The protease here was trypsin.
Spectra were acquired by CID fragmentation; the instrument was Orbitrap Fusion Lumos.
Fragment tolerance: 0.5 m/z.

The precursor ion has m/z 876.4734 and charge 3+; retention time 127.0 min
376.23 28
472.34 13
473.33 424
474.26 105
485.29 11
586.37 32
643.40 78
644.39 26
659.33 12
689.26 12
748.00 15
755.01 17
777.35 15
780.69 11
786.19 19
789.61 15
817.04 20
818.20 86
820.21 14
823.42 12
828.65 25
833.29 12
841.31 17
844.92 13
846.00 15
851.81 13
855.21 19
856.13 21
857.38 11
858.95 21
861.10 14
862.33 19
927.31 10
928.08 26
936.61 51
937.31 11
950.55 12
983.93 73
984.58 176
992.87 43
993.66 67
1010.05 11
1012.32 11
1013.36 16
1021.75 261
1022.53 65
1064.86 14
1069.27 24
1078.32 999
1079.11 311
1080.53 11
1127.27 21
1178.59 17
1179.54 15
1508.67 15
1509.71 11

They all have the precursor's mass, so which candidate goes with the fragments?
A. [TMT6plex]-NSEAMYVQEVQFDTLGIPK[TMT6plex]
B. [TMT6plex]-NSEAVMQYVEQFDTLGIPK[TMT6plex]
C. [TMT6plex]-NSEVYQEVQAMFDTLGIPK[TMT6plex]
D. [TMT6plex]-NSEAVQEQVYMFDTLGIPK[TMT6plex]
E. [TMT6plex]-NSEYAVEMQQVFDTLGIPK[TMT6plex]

Choice C ([TMT6plex]-NSEVYQEVQAMFDTLGIPK[TMT6plex]). Totals of matched b and y ions: 7 for A, 9 for B, 11 for C, 7 for D and 7 for E.

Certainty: very strong, 99%
Peak annotations: [(376.23, "y1"), (473.33, "y2"), (474.26, "y2 iso1"), (586.37, "y3"), (643.40, "y4"), (644.39, "y4 iso1"), (828.65, "b12++"), (936.61, "b14++"), (983.93, "b15-H2O++"), (992.87, "b15++"), (1021.75, "b16++"), (1078.32, "b17++"), (1508.67, "b11"), (1509.71, "b11 iso1")]